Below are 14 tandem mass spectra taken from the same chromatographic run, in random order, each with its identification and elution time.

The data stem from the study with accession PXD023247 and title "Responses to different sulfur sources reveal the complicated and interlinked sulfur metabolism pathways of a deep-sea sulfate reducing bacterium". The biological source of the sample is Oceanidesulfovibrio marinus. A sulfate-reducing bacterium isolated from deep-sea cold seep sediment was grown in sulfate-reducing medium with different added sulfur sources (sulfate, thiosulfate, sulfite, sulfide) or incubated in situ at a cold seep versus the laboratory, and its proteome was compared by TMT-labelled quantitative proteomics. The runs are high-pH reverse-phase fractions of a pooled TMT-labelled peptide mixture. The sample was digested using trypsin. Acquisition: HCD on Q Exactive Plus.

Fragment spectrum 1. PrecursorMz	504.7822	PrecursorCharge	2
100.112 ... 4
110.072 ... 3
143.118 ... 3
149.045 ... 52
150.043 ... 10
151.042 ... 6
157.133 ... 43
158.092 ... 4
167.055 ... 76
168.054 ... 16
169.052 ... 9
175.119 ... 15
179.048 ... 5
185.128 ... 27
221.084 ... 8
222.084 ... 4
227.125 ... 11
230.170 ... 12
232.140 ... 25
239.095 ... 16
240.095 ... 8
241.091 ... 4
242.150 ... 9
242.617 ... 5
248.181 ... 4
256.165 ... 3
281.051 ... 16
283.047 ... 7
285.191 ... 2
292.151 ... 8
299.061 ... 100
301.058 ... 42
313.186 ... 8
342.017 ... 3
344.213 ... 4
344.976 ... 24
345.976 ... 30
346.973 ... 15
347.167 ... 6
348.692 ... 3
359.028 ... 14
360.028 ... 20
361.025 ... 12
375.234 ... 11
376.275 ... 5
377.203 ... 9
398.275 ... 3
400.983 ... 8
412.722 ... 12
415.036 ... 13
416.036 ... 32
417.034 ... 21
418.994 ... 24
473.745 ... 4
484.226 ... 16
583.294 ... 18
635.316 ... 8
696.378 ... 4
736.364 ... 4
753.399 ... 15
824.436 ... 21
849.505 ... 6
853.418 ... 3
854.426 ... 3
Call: ALAGIVHDGR
Assignment confidence: 99%
Peak assignments: 175.119 [y1], 232.140 [y2], 347.167 [y3], 484.226 [y4], 583.294 [y5], 292.151 [y5++], 696.378 [y6], 348.692 [y6++], 753.399 [y7], 377.203 [y7++], 824.436 [y8], 412.722 [y8++], 185.128 [b2], 256.165 [b3], 313.186 [b4], 158.092 [y1-NH3], 157.133 [a2], 285.191 [a4], 242.150 [internal LAG], 110.072 [H immonium]
RT: 12.6 min

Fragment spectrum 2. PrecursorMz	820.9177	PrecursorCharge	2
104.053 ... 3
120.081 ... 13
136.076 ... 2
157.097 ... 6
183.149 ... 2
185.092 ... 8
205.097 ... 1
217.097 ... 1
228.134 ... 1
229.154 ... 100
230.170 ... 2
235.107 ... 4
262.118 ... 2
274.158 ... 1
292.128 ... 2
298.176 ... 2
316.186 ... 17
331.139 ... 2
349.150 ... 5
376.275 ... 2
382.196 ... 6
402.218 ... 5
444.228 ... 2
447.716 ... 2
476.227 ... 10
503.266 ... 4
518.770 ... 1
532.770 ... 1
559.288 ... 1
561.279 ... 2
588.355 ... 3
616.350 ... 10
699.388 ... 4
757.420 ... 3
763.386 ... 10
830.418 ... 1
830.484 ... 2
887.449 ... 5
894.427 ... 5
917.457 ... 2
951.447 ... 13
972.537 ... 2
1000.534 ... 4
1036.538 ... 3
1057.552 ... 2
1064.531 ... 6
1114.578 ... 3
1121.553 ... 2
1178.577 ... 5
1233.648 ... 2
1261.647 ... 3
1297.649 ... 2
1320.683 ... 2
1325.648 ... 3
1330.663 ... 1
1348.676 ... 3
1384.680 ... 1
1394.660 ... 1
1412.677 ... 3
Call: (+229.16)-GDTIM(+15.99)MGIGGFSPL
Assignment confidence: 99%
Peak assignments: 229.154 [y2], 316.186 [y3], 402.218 [b2], 503.266 [b3], 616.350 [b4], 763.386 [b5], 894.427 [b6], 951.447 [b7], 1064.531 [b8], 1121.553 [b9], 1178.577 [b10], 1325.648 [b11], 1412.677 [b12], 298.176 [y3-H2O], 559.288 [y6-H2O], 699.388 [b5-CH4SO], 887.449 [b7-CH4SO], 1000.534 [b8-CH4SO], 1057.552 [b9-CH4SO], 1114.578 [b10-CH4SO], 1261.647 [b11-CH4SO], 1348.676 [b12-CH4SO], 1394.660 [b12-H2O], 588.355 [a4], 1036.538 [a8], 1297.649 [a11], 1384.680 [a12], 157.097 [internal SP-CO], 185.092 [internal SP], 205.097 [internal GF], 217.097 [internal FS-H2O], 228.134 [internal GIG], 235.107 [internal FS], 262.118 [internal GGF], 292.128 [internal GFS], 349.150 [internal GGFS], 104.053 [M immonium], 120.081 [F immonium], 230.170 [tag ion]
RT: 56.5 min

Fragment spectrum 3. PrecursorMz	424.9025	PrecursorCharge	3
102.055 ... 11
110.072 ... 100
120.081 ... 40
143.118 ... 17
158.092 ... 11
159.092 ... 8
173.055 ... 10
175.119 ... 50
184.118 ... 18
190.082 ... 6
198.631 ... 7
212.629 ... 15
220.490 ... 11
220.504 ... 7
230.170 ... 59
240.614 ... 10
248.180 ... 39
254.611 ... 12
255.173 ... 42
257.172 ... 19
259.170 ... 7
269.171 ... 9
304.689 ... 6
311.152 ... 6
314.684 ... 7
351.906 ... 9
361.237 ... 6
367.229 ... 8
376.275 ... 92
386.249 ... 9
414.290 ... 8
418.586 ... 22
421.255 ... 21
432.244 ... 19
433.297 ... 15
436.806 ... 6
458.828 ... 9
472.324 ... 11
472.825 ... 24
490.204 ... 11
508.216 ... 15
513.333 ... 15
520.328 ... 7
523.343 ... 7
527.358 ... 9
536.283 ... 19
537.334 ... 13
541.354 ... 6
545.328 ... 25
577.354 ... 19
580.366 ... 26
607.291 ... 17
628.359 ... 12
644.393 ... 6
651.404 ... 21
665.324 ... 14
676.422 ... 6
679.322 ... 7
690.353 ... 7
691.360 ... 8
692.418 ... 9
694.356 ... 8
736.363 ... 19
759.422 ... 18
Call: (+229.16)-HGLAEDFVR
Assignment confidence: 99%
Peak assignments: 175.119 [y1], 421.255 [y3], 536.283 [y4], 665.324 [y5], 736.363 [y6], 367.229 [b1], 184.118 [b1++], 212.629 [b2++], 537.334 [b3], 269.171 [b3++], 304.689 [b4++], 158.092 [y1-NH3], 102.055 [E immonium], 110.072 [H immonium], 120.081 [F immonium], 230.170 [tag ion]
RT: 23.9 min

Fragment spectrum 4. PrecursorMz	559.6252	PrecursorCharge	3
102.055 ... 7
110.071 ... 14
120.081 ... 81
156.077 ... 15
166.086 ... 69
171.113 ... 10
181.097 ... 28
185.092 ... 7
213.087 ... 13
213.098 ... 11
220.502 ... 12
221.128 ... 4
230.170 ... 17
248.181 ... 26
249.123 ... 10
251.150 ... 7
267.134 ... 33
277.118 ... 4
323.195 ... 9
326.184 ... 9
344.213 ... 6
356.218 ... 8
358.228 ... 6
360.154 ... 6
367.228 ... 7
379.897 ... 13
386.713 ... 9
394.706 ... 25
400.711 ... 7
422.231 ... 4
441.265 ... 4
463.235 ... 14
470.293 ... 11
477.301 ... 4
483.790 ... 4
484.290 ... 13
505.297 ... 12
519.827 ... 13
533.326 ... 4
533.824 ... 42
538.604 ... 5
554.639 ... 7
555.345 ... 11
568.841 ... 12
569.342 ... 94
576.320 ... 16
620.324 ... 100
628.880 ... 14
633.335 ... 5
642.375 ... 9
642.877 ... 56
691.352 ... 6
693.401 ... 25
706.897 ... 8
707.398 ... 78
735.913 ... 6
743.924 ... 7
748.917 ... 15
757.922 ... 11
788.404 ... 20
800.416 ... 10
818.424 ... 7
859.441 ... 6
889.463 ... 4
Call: (+229.16)-AGFDPTAPDLHLGH
Assignment confidence: 99%
Peak assignments: 156.077 [y1], 213.098 [y2], 326.184 [y3], 576.320 [y5], 691.352 [y6], 788.404 [y7], 394.706 [y7++], 859.441 [y8], 358.228 [b2], 505.297 [b3], 620.324 [b4], 818.424 [b6], 889.463 [b7], 800.416 [b6-H2O], 477.301 [a3], 360.154 [internal FDP], 633.335 [internal PDLHLG], 110.071 [H immonium], 120.081 [F immonium], 230.170 [tag ion]
RT: 35.7 min

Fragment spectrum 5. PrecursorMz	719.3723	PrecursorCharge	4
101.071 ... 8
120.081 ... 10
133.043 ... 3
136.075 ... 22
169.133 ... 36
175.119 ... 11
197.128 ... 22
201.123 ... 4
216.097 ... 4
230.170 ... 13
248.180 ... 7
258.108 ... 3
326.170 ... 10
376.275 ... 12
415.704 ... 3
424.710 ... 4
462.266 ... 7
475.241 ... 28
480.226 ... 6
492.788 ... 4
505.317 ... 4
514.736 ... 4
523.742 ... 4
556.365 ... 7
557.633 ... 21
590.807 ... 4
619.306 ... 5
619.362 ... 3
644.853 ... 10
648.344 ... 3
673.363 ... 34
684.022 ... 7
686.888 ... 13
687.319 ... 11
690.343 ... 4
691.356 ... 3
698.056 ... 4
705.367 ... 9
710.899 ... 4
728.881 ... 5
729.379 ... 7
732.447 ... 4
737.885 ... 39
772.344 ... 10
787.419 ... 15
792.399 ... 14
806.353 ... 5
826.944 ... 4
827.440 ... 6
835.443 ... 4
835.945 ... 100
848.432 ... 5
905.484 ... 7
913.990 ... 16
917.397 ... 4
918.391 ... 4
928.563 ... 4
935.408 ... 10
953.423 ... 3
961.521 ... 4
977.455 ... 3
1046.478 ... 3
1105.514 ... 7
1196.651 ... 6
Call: LSQEQADYIGVPVEGPFK(+229.16)PDHYR
Assignment confidence: 99%
Peak assignments: 175.119 [y1], 475.241 [y3], 687.319 [y5], 644.853 [y8++], 673.363 [y9++], 737.885 [y10++], 787.419 [y11++], 835.945 [y12++], 557.633 [y12+++], 913.990 [y14++], 201.123 [b2], 772.344 [b7], 935.408 [b8], 1105.514 [b10], 728.881 [y10-H2O++], 826.944 [y12-H2O++], 827.440 [y12-NH3++], 905.484 [y14-NH3++], 961.521 [y15-H2O++], 917.397 [b8-H2O], 918.391 [b8-NH3], 169.133 [internal VP-CO], 197.128 [internal VP], 216.097 [internal SQ], 258.108 [internal QE], 326.170 [internal PVE], 101.071 [Q immonium], 120.081 [F immonium], 136.075 [Y immonium], 230.170 [tag ion], 729.379 [y10-H2O++ isotope]
RT: 36.7 min

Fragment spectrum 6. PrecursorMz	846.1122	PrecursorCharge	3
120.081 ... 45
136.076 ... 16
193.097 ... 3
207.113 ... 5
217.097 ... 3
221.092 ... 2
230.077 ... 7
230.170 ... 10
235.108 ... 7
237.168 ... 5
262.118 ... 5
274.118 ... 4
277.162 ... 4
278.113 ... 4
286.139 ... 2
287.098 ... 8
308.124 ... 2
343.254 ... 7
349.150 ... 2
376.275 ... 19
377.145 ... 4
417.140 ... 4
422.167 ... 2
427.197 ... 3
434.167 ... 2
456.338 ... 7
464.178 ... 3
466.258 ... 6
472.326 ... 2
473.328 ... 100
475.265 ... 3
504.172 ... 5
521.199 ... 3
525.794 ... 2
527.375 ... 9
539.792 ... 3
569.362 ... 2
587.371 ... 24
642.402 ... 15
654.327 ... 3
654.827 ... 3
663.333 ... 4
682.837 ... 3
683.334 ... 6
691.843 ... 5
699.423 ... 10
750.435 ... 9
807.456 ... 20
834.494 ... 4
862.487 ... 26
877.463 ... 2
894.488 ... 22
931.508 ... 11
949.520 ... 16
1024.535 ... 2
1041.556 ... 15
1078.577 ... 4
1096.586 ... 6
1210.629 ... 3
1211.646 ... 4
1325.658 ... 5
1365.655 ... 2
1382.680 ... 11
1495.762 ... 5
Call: (+229.16)-LLADGYSFNDGLFSGYNPK(+229.16)
Assignment confidence: 99%
Peak assignments: 376.275 [y1], 473.328 [y2], 237.168 [y2++], 587.371 [y3], 750.435 [y4], 807.456 [y5], 894.488 [y6], 1041.556 [y7], 343.254 [b1], 456.338 [b2], 527.375 [b3], 642.402 [b4], 699.423 [b5], 862.487 [b6], 949.520 [b7], 1096.586 [b8], 1210.629 [b9], 1325.658 [b10], 1382.680 [b11], 1495.762 [b12], 569.362 [y3-H2O], 877.463 [y6-NH3], 1024.535 [y7-NH3], 931.508 [b7-H2O], 1078.577 [b8-H2O], 1365.655 [b11-NH3], 834.494 [a6], 193.097 [internal GY-CO], 207.113 [internal SF-CO], 217.097 [internal SF-H2O], 221.092 [internal GY], 230.077 [internal ND], 235.108 [internal SF], 262.118 [internal FN], 278.113 [internal YN], 286.139 [internal DGL], 287.098 [internal NDG], 308.124 [internal GYS], 349.150 [internal SFN], 377.145 [internal FND], 422.167 [internal SGYN], 434.167 [internal FNDG], 464.178 [internal SFND], 120.081 [F immonium], 136.076 [Y immonium], 230.170 [tag ion]
RT: 54.9 min

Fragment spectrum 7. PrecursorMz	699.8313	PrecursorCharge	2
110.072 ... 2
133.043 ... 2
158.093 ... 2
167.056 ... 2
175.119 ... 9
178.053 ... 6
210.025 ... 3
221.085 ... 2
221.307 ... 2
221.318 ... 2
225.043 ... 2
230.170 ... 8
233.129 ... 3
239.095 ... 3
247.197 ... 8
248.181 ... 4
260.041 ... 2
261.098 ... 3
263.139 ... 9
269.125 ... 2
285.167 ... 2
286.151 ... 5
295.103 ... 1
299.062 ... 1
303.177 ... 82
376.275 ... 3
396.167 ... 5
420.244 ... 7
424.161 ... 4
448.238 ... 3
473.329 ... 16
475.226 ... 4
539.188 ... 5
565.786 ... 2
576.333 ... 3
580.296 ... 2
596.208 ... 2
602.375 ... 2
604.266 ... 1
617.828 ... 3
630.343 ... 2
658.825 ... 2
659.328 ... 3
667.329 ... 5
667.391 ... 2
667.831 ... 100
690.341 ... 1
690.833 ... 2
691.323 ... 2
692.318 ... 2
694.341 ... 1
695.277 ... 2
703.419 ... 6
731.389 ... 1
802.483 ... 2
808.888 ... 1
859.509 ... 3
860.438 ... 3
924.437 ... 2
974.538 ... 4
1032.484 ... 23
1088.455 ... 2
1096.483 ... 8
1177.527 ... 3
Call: (+229.16)-W(+31.99)M(+15.99)VTEGDQR
Assignment confidence: 90%
Peak assignments: 175.119 [y1], 303.177 [y2], 475.226 [y4], 604.266 [y5], 448.238 [b1], 694.341 [b3], 924.437 [b5], 1096.483 [b7], 158.093 [y1-NH3], 285.167 [y2-H2O], 286.151 [y2-NH3], 630.343 [b3-CH4SO], 731.389 [b4-CH4SO], 860.438 [b5-CH4SO], 1032.484 [b7-CH4SO], 420.244 [a1], 667.831 [precursor-CH4SO++], 691.323 [precursor-NH3++], 230.170 [tag ion]
RT: 19.6 min

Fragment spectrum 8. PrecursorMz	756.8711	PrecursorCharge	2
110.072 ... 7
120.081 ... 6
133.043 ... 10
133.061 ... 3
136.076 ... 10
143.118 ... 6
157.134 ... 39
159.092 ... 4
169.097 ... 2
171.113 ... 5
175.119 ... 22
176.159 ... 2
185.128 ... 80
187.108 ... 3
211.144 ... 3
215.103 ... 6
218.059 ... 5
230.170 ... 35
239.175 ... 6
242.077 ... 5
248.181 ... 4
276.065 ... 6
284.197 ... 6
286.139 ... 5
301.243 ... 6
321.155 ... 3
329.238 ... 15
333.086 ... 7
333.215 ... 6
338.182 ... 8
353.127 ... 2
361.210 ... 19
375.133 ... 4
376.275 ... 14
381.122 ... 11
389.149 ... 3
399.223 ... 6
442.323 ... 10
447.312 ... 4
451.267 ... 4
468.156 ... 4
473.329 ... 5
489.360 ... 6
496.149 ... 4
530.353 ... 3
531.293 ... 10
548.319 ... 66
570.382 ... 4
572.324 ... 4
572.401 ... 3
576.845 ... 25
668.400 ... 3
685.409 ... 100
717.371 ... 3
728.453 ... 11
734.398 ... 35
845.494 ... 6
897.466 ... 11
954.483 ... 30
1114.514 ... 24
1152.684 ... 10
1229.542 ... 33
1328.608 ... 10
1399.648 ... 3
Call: LAVDC(+57.02)GYWPLYR
Assignment confidence: 99%
Peak assignments: 175.119 [y1], 338.182 [y2], 451.267 [y3], 548.319 [y4], 734.398 [y5], 897.466 [y6], 954.483 [y7], 1114.514 [y8], 1229.542 [y9], 1328.608 [y10], 1399.648 [y11], 185.128 [b2], 284.197 [b3], 399.223 [b4], 321.155 [y2-NH3], 531.293 [y4-NH3], 717.371 [y5-NH3], 157.134 [a2], 143.118 [internal AV-CO], 171.113 [internal AV], 187.108 [internal VD-CO], 211.144 [internal PL], 215.103 [internal VD], 218.059 [internal C(+57.02)G], 276.065 [internal DC(+57.02)], 286.139 [internal AVD], 333.086 [internal DC(+57.02)G], 375.133 [internal VDC(+57.02)], 381.122 [internal C(+57.02)GY], 496.149 [internal DC(+57.02)GY], 133.043 [C(cam) immonium], 136.076 [Y immonium], 159.092 [W immonium]
RT: 43.3 min

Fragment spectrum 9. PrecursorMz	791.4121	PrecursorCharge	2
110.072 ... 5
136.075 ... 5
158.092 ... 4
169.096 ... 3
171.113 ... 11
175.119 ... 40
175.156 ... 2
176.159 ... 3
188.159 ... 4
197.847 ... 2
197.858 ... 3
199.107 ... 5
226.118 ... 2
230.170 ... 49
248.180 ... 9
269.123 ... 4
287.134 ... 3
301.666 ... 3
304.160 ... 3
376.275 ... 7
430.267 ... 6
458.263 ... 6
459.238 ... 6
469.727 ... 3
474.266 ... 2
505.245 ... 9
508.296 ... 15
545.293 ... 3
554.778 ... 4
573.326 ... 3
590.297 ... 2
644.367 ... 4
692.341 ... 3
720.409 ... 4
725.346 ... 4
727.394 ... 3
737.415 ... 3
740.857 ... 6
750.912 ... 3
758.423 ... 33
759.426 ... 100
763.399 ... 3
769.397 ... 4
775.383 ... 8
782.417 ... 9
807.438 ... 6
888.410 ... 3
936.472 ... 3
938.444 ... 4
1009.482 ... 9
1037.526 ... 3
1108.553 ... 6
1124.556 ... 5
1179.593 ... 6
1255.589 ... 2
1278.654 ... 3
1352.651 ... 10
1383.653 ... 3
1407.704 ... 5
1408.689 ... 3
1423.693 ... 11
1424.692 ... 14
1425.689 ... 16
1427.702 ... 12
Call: (+229.16)-PMSTEYAVAVER
Assignment confidence: 99%
Peak assignments: 175.119 [y1], 304.160 [y2], 474.266 [y4], 573.326 [y5], 644.367 [y6], 807.438 [y7], 936.472 [y8], 1037.526 [y9], 1124.556 [y10], 1255.589 [y11], 458.263 [b2], 545.293 [b3], 775.383 [b5], 938.444 [b6], 1009.482 [b7], 1108.553 [b8], 1179.593 [b9], 1278.654 [b10], 1407.704 [b11], 158.092 [y1-NH3], 287.134 [y2-NH3], 430.267 [a2], 136.075 [Y immonium], 230.170 [tag ion]
RT: 31.1 min

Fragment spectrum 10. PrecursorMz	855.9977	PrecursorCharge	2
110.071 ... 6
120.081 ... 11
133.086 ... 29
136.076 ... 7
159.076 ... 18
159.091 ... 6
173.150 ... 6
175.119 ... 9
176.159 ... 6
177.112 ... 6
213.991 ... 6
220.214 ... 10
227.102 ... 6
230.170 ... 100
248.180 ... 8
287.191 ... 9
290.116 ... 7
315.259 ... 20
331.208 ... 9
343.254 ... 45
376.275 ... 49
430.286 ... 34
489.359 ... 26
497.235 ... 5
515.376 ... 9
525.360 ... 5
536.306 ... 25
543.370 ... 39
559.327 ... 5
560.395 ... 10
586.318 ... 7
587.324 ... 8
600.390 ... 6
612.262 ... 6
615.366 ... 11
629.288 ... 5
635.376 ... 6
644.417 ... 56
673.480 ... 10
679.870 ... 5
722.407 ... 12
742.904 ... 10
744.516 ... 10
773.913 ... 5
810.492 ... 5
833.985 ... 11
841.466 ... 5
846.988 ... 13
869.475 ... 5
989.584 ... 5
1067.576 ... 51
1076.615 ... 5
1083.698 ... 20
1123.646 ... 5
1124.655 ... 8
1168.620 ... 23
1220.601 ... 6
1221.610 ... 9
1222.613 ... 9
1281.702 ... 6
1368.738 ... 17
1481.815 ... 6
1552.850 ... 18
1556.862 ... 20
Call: (+229.16)-LSITPTFSVC(+57.02)K(+229.16)
Assignment confidence: 99%
Peak assignments: 376.275 [y1], 536.306 [y2], 635.376 [y3], 722.407 [y4], 869.475 [y5], 1067.576 [y7], 1168.620 [y8], 1281.702 [y9], 1368.738 [y10], 343.254 [b1], 430.286 [b2], 543.370 [b3], 644.417 [b4], 989.584 [b7], 1076.615 [b8], 525.360 [b3-H2O], 315.259 [a1], 515.376 [a3], 846.988 [precursor-H2O++], 120.081 [F immonium], 230.170 [tag ion]
RT: 47.6 min

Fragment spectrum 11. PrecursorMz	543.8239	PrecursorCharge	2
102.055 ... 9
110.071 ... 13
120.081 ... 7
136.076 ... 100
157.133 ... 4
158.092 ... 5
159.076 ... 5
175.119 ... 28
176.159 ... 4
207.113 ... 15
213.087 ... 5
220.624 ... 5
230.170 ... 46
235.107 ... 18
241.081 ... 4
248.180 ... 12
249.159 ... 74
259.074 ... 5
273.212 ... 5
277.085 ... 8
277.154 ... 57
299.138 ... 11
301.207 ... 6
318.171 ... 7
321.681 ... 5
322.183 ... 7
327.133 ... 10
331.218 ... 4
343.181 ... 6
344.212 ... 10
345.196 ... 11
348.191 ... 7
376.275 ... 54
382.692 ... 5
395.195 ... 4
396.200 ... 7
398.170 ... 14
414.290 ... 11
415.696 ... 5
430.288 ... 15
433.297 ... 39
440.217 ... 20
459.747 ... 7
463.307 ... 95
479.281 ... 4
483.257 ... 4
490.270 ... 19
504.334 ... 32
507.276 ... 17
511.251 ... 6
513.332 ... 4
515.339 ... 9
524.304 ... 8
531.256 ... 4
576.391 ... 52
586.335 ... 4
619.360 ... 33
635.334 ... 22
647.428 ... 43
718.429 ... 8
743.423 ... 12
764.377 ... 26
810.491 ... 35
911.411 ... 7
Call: IYYAISK(+229.16)
Assignment confidence: 95%
Peak assignments: 376.275 [y1], 463.307 [y2], 576.391 [y3], 647.428 [y4], 810.491 [y5], 277.154 [b2], 440.217 [b3], 511.251 [b4], 249.159 [a2], 483.257 [a4], 207.113 [internal YA-CO], 235.107 [internal YA], 299.138 [internal YY-CO], 327.133 [internal YY], 348.191 [internal YAI], 398.170 [internal YYA], 136.076 [Y immonium], 230.170 [tag ion]
RT: 27.0 min

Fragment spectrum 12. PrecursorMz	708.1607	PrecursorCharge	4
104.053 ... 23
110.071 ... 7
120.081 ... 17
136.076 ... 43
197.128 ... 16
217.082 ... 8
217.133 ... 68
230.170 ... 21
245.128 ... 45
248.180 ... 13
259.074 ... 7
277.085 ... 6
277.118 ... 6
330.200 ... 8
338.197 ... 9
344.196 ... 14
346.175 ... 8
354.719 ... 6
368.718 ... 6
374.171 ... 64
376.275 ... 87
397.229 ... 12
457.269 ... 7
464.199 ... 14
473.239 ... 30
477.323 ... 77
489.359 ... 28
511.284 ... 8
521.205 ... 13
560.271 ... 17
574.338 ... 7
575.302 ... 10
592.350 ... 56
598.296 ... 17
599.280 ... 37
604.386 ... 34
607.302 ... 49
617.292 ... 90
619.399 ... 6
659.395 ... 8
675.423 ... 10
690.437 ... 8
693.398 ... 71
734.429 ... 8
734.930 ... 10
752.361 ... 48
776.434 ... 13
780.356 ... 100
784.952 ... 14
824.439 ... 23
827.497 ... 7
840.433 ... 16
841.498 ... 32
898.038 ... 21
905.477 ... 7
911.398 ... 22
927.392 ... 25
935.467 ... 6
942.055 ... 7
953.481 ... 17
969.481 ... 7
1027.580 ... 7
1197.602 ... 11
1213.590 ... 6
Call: (+229.16)-YILAPVGVRPGDTLLSGDTADIK(+229.16)
Assignment confidence: 99%
Peak assignments: 376.275 [y1], 489.359 [y2], 604.386 [y3], 675.423 [y4], 619.399 [b3], 690.437 [b4], 734.429 [b12++], 784.952 [b13++], 841.498 [b14++], 898.038 [b15++], 1027.580 [b18++], 776.434 [b13-NH3++], 136.076 [Y immonium], 230.170 [tag ion], 734.930 [b12++ isotope]
RT: 51.0 min

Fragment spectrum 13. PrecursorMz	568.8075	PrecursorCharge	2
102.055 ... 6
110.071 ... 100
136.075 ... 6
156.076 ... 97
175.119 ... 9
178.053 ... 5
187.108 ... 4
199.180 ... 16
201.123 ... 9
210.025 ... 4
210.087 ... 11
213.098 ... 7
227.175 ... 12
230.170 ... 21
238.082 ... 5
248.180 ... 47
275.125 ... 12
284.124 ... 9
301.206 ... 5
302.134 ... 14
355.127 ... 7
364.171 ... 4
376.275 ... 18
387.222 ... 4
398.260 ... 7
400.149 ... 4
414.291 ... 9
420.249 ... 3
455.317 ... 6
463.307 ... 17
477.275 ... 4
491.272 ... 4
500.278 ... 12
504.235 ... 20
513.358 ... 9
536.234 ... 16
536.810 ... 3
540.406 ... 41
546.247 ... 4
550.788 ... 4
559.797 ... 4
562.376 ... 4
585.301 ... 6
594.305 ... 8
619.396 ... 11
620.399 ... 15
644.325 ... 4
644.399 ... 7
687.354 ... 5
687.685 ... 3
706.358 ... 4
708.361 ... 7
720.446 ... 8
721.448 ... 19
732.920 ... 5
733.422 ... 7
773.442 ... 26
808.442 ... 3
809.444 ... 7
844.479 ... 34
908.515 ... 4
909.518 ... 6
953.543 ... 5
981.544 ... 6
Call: (+229.16)-AIVMEAHH
Assignment confidence: 99%
Peak assignments: 156.076 [y1], 364.171 [y3], 301.206 [b1], 414.291 [b2], 513.358 [b3], 644.399 [b4], 773.442 [b5], 844.479 [b6], 981.544 [b7], 491.272 [b7++], 275.125 [y2-H2O], 953.543 [a7], 559.797 [precursor-H2O++], 102.055 [E immonium], 110.071 [H immonium], 230.170 [tag ion]
RT: 18.8 min

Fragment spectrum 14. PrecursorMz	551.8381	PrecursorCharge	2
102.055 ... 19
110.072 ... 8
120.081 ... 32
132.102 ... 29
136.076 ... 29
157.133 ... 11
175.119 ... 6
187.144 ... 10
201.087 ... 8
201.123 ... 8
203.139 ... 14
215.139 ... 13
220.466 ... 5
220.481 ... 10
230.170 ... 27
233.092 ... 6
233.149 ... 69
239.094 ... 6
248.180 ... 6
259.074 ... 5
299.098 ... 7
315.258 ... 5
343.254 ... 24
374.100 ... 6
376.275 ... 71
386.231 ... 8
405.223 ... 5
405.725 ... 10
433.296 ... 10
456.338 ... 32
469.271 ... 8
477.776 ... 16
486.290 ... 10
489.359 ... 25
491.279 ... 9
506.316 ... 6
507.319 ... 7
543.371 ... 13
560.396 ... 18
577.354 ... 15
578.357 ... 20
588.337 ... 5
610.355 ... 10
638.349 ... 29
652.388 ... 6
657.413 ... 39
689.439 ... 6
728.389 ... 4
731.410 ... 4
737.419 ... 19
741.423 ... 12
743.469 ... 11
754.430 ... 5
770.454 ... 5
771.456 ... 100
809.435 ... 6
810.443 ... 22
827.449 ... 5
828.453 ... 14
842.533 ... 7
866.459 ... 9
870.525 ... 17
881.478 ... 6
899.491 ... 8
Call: (+229.16)-ILSNNVTL
Assignment confidence: 99%
Peak assignments: 132.102 [y1], 233.149 [y2], 343.254 [b1], 456.338 [b2], 543.371 [b3], 657.413 [b4], 771.456 [b5], 870.525 [b6], 215.139 [y2-H2O], 754.430 [b5-NH3], 315.258 [a1], 842.533 [a6], 230.170 [tag ion]
RT: 46.4 min